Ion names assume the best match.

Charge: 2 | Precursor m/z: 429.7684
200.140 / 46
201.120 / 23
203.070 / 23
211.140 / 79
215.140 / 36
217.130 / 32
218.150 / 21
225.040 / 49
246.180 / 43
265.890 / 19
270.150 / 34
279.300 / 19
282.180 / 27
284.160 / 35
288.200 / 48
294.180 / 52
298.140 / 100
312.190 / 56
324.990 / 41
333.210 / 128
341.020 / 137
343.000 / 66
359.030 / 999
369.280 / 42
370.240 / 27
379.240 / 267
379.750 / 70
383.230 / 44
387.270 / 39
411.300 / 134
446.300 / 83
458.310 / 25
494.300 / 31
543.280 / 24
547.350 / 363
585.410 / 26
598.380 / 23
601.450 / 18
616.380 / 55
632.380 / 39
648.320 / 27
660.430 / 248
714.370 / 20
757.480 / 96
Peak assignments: y4-NH3++ 215.140 | y2 246.180 | b3-H2O 294.180 | b3 312.190 | y3 333.210 | y7-H2O++ 370.240 | y7++ 379.240 | y4 446.300 | y5 547.350 | y6 660.430 | y7 757.480
Proposed sequence: TPITISVK
Conf.: 99%
Formula: C39H71N9O12
Error: +0.0 ppm
Intensity explained: 37%
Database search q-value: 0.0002
Protein: Acetyl-CoA acetyltransferase, mitochondrial (Acat1, P17764)
Species: Rattus norvegicus
Peptide ends: one end was not made by the enzyme

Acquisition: Sample species: Rattus norvegicus. Protease: trypsin. Instrument for these spectra: Q Exactive HF-X.